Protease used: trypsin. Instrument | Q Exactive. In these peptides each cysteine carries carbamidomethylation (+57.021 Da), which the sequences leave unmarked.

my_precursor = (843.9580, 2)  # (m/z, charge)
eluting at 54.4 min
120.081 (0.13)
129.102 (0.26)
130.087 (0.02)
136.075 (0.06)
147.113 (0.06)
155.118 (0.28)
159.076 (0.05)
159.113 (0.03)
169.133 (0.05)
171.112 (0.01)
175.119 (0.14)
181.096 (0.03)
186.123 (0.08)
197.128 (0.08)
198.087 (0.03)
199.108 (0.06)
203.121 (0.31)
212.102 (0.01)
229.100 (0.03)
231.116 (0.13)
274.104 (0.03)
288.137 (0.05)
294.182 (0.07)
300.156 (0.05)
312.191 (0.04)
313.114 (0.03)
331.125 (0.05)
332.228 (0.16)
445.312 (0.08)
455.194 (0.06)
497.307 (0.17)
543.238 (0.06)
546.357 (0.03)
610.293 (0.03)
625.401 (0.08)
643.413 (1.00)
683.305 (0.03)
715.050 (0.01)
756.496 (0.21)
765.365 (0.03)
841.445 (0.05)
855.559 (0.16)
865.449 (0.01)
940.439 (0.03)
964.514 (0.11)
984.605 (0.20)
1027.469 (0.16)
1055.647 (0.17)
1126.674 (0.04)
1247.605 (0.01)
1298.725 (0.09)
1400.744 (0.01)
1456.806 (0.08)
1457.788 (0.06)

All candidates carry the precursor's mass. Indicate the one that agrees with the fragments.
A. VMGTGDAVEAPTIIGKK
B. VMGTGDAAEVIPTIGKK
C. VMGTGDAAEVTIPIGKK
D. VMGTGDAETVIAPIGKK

B. The b and y ions that match come to 10 for A, 14 for B, 12 for C and 9 for D.

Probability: 99%
Labelled peaks: y1 at 147.113; y3 at 332.228; y4 at 445.312; y5 at 546.357; y6 at 643.413; y7 at 756.496; y8 at 855.559; y9 at 984.605; y10 at 1055.647; y11 at 1126.674; y13 at 1298.725; y15 at 1456.806; b2 at 231.116; b3 at 288.137; y1-H2O at 129.102; y1-NH3 at 130.087; y6-H2O at 625.401; a2 at 203.121; internal GT at 159.076; internal IG at 171.112; internal PT-H2O at 181.096; internal GK at 186.123; internal PT at 199.108; internal TGD at 274.104; internal IPT-H2O at 294.182; internal AEV at 300.156; internal IPT at 312.191; internal GTGD at 331.125; internal PTIGK at 497.307